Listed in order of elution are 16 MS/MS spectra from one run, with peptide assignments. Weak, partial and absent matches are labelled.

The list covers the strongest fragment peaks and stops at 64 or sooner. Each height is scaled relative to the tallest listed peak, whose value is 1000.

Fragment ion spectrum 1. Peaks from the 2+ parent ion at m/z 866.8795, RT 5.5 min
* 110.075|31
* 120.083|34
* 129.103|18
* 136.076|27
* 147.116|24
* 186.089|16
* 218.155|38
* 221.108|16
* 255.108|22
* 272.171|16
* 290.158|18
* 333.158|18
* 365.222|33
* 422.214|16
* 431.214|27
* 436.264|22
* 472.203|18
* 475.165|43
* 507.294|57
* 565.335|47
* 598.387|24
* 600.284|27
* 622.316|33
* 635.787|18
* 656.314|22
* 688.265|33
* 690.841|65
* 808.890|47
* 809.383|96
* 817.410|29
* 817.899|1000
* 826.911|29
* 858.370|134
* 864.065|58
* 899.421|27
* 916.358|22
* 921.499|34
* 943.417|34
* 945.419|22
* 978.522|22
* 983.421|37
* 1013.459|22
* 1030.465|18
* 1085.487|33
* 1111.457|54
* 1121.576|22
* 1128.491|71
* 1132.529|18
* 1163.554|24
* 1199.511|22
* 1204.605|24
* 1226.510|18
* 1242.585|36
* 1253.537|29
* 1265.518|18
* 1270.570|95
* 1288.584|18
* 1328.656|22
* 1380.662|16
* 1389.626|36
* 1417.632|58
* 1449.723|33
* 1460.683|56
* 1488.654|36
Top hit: NASATS[+79.9663]LRDDDAAFAK (very likely, 85%) / NASAT[+79.9663]SLRDDDAAFAK (long shot, 10%)
Chemical formula: C68H110N21O30P | Intensity explained: 64% | Cleavages seen: 11 of 15 | Neutral mass: 1731.744 Da
Annotation (top candidate): 147.116 -> y1; 218.155 -> y2; 365.222 -> y3; 436.264 -> y4; 507.294 -> y5; 622.316 -> y6; 1121.576 -> y10; 1288.584 -> y11; 1389.626 -> y12; 1460.683 -> y13; 186.089 -> b2; 1111.457 -> b10; 1226.510 -> b11; 129.103 -> y1-H2O; 1449.723 -> y14-H3PO4; 255.108 -> b3-H2O; 1013.459 -> b10-H3PO4; 1128.491 -> b11-H3PO4; 1199.511 -> b12-H3PO4; 600.284 -> b12-H3PO4++; 1270.570 -> b13-H3PO4; 635.787 -> b13-H3PO4++; 1417.632 -> b14-H3PO4; 1488.654 -> b15-H3PO4; 817.899 -> parent-H3PO4++; 858.370 -> parent-NH3++; 120.083 -> F immonium

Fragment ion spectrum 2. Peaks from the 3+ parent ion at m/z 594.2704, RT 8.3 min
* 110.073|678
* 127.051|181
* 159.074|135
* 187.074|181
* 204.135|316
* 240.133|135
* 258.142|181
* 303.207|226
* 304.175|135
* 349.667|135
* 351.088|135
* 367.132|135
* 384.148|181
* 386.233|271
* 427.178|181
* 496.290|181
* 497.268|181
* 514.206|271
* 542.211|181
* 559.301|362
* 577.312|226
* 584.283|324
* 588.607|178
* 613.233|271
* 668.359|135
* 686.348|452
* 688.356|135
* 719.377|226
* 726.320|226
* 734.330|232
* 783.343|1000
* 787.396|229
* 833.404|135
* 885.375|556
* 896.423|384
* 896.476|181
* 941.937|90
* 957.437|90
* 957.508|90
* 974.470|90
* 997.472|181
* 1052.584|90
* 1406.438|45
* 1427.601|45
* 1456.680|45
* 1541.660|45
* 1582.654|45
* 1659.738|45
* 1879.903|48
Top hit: DAAM[+15.9949]HALGLTGDQT[+79.9663]VGK (near certain, 99%)
Chemical formula: C70H118N21O29PS | Intensity explained: 59% | Cleavages seen: 9 of 16 | Neutral mass: 1779.789 Da
Annotation: 204.135 -> y2; 303.207 -> y3; 885.375 -> y8; 187.074 -> b2; 542.211 -> b5; 613.233 -> b6; 726.320 -> b7; 783.343 -> b8; 896.423 -> b9; 997.472 -> b10; 386.233 -> y4-H3PO4; 686.348 -> y7-H3PO4; 384.148 -> y7-NH3++; 787.396 -> y8-H3PO4; 957.508 -> y10-H3PO4; 159.074 -> a2; 514.206 -> a5; 427.178 -> internal AAM[+15.9949]H; 110.073 -> H immonium

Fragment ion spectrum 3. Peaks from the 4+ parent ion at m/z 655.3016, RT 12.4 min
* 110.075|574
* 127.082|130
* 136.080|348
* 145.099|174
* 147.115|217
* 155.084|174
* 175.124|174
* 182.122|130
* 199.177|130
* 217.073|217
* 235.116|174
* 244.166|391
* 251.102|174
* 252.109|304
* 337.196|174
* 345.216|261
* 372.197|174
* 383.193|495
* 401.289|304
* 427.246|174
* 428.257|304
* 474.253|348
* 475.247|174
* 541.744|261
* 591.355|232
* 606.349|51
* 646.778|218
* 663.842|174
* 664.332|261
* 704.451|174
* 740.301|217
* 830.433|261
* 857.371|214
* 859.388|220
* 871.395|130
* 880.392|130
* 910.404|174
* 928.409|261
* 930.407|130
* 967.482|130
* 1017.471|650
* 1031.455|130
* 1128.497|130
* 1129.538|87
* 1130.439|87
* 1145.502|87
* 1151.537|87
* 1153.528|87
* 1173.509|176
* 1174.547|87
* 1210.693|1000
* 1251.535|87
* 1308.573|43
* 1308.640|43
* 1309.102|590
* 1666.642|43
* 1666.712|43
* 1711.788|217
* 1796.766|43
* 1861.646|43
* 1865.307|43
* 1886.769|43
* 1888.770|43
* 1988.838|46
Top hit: HPRT[+79.9663]PTSAPGIDYQSADSEHLMK (likely, 80%) / other (long shot, 20%)
Neutral mass: 2617.177 Da
Annotation: 147.115 -> y1; 859.388 -> y7; 1017.471 -> y9; 1308.573 -> y11; 235.116 -> b2; 857.371 -> b7; 928.409 -> b8; 541.744 -> b10++; 880.392 -> b16++; 1128.497 -> y10-NH3; 474.253 -> b4-H3PO4; 830.433 -> b8-H3PO4; 910.404 -> b8-H2O; 871.395 -> b16-H2O++; 383.193 -> internal PGID

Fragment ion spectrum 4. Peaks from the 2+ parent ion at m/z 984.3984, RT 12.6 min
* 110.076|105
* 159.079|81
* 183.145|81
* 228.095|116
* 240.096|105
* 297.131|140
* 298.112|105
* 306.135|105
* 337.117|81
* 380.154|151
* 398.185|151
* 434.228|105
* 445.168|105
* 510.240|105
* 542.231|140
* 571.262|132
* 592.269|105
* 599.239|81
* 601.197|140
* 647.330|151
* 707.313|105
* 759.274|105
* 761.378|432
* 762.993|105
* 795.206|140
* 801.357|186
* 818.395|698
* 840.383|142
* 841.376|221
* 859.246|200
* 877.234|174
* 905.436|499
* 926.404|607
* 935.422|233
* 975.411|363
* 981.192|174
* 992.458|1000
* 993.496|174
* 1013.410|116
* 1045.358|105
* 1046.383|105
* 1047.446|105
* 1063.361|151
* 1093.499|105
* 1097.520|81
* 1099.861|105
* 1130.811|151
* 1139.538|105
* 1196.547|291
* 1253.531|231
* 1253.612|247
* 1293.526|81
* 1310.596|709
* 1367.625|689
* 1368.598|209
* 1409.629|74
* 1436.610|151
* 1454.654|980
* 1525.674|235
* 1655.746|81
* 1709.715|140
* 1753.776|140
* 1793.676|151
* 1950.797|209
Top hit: TSS[+79.9663]SASGGGGFSSGGGNNMLR (long shot, 35%) / TSSS[+79.9663]ASGGGGFSSGGGNNMLR (long shot, 35%) / T[+79.9663]SSSASGGGGFSSGGGNNMLR (long shot, 15%) / TS[+79.9663]SSASGGGGFSSGGGNNMLR (long shot, 15%)
Neutral mass: 1966.782 Da
Annotation (top candidate): 647.330 -> y5; 761.378 -> y7; 818.395 -> y8; 905.436 -> y9; 992.458 -> y10; 1139.538 -> y11; 1196.547 -> y12; 1310.596 -> y14; 1367.625 -> y15; 1454.654 -> y16; 1525.674 -> y17; 601.197 -> b6; 1063.361 -> b12; 1793.676 -> b20; 801.357 -> y8-NH3; 1436.610 -> y16-H2O; 841.376 -> y19-H3PO4++; 1045.358 -> b12-H2O; 935.422 -> parent-H3PO4++; 975.411 -> parent-H2O++; 159.079 -> internal SA

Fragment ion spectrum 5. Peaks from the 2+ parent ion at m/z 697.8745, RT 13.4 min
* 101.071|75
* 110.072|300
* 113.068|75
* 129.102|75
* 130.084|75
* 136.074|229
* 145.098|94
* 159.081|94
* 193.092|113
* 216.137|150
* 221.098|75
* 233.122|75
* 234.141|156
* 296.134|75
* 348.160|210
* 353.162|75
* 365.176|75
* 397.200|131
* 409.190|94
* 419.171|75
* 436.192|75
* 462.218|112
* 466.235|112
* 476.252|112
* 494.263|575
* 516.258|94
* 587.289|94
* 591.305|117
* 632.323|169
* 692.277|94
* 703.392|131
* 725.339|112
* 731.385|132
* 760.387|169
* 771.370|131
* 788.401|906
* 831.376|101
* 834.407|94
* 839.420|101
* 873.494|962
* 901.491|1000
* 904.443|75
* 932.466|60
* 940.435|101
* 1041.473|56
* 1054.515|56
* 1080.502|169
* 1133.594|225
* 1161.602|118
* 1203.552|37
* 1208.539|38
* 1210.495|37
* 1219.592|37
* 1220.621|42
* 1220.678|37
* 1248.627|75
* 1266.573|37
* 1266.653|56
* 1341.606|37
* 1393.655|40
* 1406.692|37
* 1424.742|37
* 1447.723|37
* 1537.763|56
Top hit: RFEQAVGLPYSK (near certain, 99%)
Chemical formula: C64H99N17O18 | Intensity explained: 55% | Cleavages seen: 6 of 11 | Neutral mass: 1393.734 Da
Annotation: 234.141 -> y2; 494.263 -> y4; 632.323 -> b5; 731.385 -> b6; 788.401 -> b7; 901.491 -> b8; 1161.602 -> b10; 1248.627 -> b11; 129.102 -> y1-H2O; 130.084 -> y1-NH3; 216.137 -> y2-H2O; 476.252 -> y4-H2O; 1220.621 -> y11-H2O; 771.370 -> b7-NH3; 703.392 -> a6; 873.494 -> a8; 101.071 -> Q immonium; 136.074 -> Y immonium

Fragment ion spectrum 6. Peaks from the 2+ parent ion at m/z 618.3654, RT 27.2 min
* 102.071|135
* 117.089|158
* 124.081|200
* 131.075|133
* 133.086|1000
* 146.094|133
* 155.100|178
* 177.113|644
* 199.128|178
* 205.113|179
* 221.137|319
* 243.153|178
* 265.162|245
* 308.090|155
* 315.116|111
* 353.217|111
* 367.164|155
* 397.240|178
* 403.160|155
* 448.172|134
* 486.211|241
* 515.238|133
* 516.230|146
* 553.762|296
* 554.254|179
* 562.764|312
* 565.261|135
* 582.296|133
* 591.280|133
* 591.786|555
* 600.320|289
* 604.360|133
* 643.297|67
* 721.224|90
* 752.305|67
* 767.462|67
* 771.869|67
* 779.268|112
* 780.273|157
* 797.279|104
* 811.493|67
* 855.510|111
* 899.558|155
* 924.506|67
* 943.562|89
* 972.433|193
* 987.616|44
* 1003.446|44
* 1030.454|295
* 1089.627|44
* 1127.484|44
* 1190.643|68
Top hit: none found
Neutral mass: 1234.716 Da

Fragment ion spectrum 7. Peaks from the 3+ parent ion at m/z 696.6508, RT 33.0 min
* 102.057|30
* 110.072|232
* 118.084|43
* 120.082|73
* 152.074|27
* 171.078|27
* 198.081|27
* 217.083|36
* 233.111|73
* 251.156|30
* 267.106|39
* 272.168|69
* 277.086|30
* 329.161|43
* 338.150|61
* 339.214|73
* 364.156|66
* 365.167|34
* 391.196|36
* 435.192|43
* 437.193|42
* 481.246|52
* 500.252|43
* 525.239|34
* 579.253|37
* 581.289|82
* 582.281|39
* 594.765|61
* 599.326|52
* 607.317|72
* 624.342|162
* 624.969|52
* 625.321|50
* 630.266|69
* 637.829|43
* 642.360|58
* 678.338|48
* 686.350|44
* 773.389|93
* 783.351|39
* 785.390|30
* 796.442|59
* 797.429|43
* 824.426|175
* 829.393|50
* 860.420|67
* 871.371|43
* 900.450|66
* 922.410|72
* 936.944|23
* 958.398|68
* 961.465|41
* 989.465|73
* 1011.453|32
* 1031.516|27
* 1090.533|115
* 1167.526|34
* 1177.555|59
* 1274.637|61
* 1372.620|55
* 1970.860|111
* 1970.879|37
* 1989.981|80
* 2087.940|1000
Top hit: RLS[+79.9663]GLDAEHEAIHSASTDV (near certain, 99%)
Chemical formula: C83H135N26O35P | Intensity explained: 57% | Cleavages seen: 8 of 18 | Neutral mass: 2086.931 Da
Annotation: 233.111 -> y2; 579.253 -> y6; 829.393 -> y8; 900.450 -> y9; 437.193 -> b3; 922.410 -> b8; 594.765 -> b10++; 630.266 -> b11++; 1372.620 -> b12; 1970.860 -> b18; 339.214 -> b3-H3PO4; 624.342 -> b6-H3PO4; 824.426 -> b8-H3PO4; 481.246 -> b9-H3PO4++; 1090.533 -> b10-H3PO4; 581.289 -> b11-H3PO4++; 1274.637 -> b12-H3PO4; 637.829 -> b12-H3PO4++; 785.390 -> b15-H3PO4++; 936.944 -> b18-H3PO4++; 2087.940 -> parent; 110.072 -> H immonium

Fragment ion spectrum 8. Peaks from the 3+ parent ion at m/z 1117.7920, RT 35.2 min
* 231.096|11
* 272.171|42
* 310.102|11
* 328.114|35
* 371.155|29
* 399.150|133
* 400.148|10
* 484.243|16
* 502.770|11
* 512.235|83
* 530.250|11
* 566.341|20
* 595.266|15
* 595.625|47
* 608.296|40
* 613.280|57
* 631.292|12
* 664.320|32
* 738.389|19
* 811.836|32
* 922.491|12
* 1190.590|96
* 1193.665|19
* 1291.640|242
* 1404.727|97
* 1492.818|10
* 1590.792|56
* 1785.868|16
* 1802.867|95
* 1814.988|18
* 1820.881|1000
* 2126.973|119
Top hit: not identified
Neutral mass: 3350.354 Da

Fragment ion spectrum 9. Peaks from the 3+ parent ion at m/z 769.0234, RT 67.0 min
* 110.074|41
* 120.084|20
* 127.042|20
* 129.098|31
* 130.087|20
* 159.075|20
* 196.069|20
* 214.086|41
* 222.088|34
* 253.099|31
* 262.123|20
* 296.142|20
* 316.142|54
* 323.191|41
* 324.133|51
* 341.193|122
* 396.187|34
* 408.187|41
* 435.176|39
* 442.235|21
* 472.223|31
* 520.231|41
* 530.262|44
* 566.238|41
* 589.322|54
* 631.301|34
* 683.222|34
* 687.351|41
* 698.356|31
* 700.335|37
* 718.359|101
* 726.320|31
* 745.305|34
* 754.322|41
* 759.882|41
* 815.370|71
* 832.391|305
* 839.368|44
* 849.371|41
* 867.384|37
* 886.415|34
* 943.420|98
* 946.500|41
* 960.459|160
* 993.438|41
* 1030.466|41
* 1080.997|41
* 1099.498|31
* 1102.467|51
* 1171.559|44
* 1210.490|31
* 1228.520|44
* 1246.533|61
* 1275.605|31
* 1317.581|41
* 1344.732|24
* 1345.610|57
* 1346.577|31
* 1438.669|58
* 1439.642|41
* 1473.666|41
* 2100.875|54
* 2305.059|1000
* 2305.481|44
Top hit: GSSAQADHIYSEVQNEFTHGK (near certain, 99%)
Chemical formula: C98H145N29O36 | Intensity explained: 72% | Cleavages seen: 10 of 20 | Neutral mass: 2304.048 Da
Annotation: 341.193 -> y3; 442.235 -> y4; 718.359 -> y6; 832.391 -> y7; 960.459 -> y8; 530.262 -> y9++; 1275.605 -> y11; 1438.669 -> y12; 1080.997 -> y19++; 754.322 -> b8; 867.384 -> b9; 1030.466 -> b10; 1246.533 -> b12; 1345.610 -> b13; 1473.666 -> b14; 130.087 -> y1-NH3; 700.335 -> y6-H2O; 815.370 -> y7-NH3; 408.187 -> y7-NH3++; 943.420 -> y8-NH3; 472.223 -> y8-NH3++; 1171.559 -> y10-NH3; 993.438 -> y17-NH3++; 214.086 -> b3-H2O; 849.371 -> b9-H2O; 1099.498 -> b11-H2O; 1228.520 -> b12-H2O; 726.320 -> a8; 2305.059 -> parent; 159.075 -> internal SA; 324.133 -> internal ADH; 110.074 -> H immonium; 120.084 -> F immonium

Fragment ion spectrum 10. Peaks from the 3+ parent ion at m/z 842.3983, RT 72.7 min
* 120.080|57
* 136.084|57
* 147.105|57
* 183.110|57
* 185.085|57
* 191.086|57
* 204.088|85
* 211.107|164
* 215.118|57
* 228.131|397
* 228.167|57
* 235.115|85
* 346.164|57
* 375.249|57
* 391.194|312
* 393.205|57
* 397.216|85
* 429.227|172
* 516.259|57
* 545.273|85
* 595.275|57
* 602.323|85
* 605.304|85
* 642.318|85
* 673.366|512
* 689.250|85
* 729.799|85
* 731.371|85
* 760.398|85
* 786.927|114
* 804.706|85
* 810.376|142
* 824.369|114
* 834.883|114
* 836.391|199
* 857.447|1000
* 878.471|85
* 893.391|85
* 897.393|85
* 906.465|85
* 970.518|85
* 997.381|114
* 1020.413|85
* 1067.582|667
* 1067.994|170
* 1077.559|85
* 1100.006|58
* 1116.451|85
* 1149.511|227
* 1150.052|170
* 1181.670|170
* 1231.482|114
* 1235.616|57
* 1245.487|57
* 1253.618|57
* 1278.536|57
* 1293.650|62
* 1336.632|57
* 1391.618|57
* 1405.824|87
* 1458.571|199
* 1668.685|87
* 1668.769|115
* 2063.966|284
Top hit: LNYATC[+57.0215]DDS[+79.9663]PKLPLPSPSGGLSR (likely, 80%) / LNYAT[+79.9663]C[+57.0215]DDSPKLPLPSPSGGLSR (long shot, 10%)
Neutral mass: 2524.173 Da
Annotation (top candidate): 673.366 -> y7; 760.398 -> y8; 857.447 -> y9; 429.227 -> y9++; 970.518 -> y10; 1067.582 -> y11; 1405.824 -> y14; 786.927 -> y15++; 2063.966 -> y19; 1067.994 -> y20++; 1149.511 -> y21++; 804.706 -> y22+++; 228.131 -> b2; 391.194 -> b3; 1458.571 -> b12; 729.799 -> b12++; 834.883 -> b14++; 211.107 -> b2-NH3; 545.273 -> b5-H2O; 836.391 -> parent-H2O+++

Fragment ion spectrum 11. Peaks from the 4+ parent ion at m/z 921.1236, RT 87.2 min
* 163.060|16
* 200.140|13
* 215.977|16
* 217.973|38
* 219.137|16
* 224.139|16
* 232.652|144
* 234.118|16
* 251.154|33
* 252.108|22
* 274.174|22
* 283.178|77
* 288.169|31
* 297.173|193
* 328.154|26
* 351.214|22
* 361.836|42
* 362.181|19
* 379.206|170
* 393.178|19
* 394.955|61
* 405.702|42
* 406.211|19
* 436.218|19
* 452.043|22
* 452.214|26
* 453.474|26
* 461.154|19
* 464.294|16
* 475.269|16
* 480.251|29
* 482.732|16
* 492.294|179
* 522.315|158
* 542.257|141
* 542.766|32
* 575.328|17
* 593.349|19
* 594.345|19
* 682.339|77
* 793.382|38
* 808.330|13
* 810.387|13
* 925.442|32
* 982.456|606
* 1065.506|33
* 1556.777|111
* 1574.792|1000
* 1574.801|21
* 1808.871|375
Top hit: no confident match
Neutral mass: 3680.465 Da

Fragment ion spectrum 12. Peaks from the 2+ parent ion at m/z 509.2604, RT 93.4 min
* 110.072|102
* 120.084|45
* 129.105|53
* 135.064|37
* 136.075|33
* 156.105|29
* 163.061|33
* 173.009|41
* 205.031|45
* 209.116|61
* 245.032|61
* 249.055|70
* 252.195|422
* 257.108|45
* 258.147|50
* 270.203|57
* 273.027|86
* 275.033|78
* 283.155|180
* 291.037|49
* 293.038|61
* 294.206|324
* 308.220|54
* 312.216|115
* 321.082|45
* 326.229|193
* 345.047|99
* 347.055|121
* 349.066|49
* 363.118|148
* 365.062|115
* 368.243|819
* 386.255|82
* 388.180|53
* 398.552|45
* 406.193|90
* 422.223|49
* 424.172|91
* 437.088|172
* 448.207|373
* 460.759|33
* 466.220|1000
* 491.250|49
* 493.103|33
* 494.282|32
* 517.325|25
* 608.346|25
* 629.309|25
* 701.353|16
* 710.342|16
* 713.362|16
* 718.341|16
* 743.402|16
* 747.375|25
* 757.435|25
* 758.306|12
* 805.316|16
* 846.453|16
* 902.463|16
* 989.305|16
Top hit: unassigned
Neutral mass: 1016.506 Da

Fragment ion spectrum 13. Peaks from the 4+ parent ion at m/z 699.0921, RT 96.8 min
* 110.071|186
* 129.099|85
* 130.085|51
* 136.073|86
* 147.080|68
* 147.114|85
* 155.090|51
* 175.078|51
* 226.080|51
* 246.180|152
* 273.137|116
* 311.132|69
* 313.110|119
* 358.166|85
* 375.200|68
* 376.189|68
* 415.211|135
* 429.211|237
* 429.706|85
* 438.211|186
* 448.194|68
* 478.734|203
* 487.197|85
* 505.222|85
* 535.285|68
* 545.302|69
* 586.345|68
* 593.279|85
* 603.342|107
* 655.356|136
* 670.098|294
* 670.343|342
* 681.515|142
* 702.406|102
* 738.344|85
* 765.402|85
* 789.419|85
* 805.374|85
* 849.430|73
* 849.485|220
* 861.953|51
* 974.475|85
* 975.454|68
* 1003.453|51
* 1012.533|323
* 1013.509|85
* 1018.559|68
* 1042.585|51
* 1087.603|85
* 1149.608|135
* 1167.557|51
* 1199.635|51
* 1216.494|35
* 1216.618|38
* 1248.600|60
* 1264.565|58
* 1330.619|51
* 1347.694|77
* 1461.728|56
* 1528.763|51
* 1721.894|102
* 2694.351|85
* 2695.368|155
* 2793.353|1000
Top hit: SSSS[+79.9663]PRGPHVIFNPTHYFVEEVVK (toss-up, 50%) / S[+79.9663]SSSPRGPHVIFNPTHYFVEEVVK (long shot, 25%) / SS[+79.9663]SSPRGPHVIFNPTHYFVEEVVK (long shot, 15%) / SSS[+79.9663]SPRGPHVIFNPTHYFVEEVVK (long shot, 10%)
Neutral mass: 2792.339 Da
Annotation (top candidate): 147.114 -> y1; 246.180 -> y2; 603.342 -> y5; 702.406 -> y6; 849.485 -> y7; 1012.533 -> y8; 1149.608 -> y9; 1347.694 -> y11; 1461.728 -> y12; 1721.894 -> y14; 487.197 -> b9++; 593.279 -> b11++; 130.085 -> y1-NH3; 738.344 -> b8-H3PO4; 438.211 -> b9-H3PO4++; 974.475 -> b10-H3PO4; 2793.353 -> parent; 376.189 -> internal FVE; 110.071 -> H immonium; 136.073 -> Y immonium

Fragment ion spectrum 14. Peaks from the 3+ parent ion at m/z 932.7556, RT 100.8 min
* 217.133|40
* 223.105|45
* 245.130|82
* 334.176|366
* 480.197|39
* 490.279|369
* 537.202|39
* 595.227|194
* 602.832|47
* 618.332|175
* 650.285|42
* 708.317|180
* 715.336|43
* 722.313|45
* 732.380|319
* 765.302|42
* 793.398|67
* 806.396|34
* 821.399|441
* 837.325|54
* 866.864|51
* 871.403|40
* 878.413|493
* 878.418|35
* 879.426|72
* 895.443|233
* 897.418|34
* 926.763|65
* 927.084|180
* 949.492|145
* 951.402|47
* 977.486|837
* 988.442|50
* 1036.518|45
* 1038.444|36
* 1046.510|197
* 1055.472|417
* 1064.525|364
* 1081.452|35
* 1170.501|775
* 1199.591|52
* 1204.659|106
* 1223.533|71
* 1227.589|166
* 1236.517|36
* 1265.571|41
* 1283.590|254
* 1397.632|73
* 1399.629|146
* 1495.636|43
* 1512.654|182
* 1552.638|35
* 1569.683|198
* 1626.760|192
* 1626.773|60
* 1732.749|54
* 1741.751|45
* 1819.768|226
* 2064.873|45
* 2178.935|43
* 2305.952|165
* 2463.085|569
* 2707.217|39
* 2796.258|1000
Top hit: RYC[+57.0215]DLLGVSYGDNLDC[+57.0215]YNQRPFA (near certain, 99%)
Chemical formula: C121H178N34O39S2 | Intensity explained: 92% | Cleavages seen: 19 of 22 | Neutral mass: 2795.245 Da
Annotation: 334.176 -> y3; 490.279 -> y4; 618.332 -> y5; 732.380 -> y6; 895.443 -> y7; 1055.472 -> y8; 1170.501 -> y9; 1283.590 -> y10; 1397.632 -> y11; 1512.654 -> y12; 1569.683 -> y13; 1732.749 -> y14; 866.864 -> y14++; 1819.768 -> y15; 988.442 -> y17++; 480.197 -> b3; 595.227 -> b4; 708.317 -> b5; 821.399 -> b6; 878.418 -> b7; 977.486 -> b8; 1064.525 -> b9; 1227.589 -> b10; 1399.629 -> b12; 1626.760 -> b14; 1741.751 -> b15; 871.403 -> b15++; 951.402 -> b16++; 2064.873 -> b17; 2178.935 -> b18; 2463.085 -> b20; 2707.217 -> b22; 878.413 -> y7-NH3; 1038.444 -> y8-NH3; 1265.571 -> y10-H2O; 1552.638 -> y13-NH3; 1046.510 -> b9-H2O; 1495.636 -> b13-H2O; 1081.452 -> b18-NH3++; 1223.533 -> b20-NH3++; 793.398 -> a6; 949.492 -> a8; 1036.518 -> a9; 1199.591 -> a10; 926.763 -> parent-H2O+++; 927.084 -> parent-NH3+++; 2796.258 -> parent; 217.133 -> internal PF-CO; 245.130 -> internal PF

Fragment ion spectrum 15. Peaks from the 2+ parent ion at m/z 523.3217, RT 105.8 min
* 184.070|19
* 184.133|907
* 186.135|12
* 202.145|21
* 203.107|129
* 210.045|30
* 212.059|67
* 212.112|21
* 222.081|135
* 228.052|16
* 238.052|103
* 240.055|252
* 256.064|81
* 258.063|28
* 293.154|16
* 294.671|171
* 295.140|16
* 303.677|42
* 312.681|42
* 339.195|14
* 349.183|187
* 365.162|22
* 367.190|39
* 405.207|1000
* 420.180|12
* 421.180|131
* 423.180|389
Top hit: none found
Neutral mass: 1044.629 Da

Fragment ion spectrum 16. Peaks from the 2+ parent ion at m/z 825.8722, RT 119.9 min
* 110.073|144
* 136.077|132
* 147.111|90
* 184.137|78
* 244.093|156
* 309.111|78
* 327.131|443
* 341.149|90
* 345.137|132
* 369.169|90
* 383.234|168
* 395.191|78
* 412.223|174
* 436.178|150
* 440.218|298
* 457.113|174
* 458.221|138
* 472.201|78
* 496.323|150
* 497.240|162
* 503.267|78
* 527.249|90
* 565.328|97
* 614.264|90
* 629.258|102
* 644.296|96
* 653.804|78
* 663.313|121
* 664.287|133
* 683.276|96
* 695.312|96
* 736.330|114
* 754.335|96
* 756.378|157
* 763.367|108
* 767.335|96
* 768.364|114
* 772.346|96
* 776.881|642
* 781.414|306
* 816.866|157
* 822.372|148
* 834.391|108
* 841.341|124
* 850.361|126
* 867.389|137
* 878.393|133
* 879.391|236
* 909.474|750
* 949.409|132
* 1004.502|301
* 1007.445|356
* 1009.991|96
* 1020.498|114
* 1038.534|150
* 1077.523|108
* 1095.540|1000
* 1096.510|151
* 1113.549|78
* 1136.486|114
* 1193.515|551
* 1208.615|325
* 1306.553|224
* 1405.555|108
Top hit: GDATLGEGASES[+79.9663]LHVK (very likely, 95%)
Chemical formula: C65H108N19O29P | Intensity explained: 62% | Cleavages seen: 11 of 15 | Neutral mass: 1649.730 Da
Annotation: 147.111 -> y1; 383.234 -> y3; 496.323 -> y4; 663.313 -> y5; 879.391 -> y7; 1007.445 -> y9; 1136.486 -> y10; 1193.515 -> y11; 653.804 -> y12++; 244.093 -> b3; 345.137 -> b4; 458.221 -> b5; 644.296 -> b7; 772.346 -> b9; 1405.555 -> b14; 781.414 -> y7-H3PO4; 909.474 -> y9-H3PO4; 1038.534 -> y10-H3PO4; 1095.540 -> y11-H3PO4; 1208.615 -> y12-H3PO4; 695.312 -> y13-H2O++; 327.131 -> b4-H2O; 440.218 -> b5-H2O; 497.240 -> b6-H2O; 754.335 -> b9-H2O; 776.881 -> parent-H3PO4++; 816.866 -> parent-H2O++; 110.073 -> H immonium

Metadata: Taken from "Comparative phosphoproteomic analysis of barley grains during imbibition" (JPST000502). The sample: organism: Hordeum vulgare; strain: Golden Promise; material: embryo; extract: phosphopeptide enrichment (HAMMOC, titania). The protease used was trypsin. Acquisition instrument: TripleTOF 5600.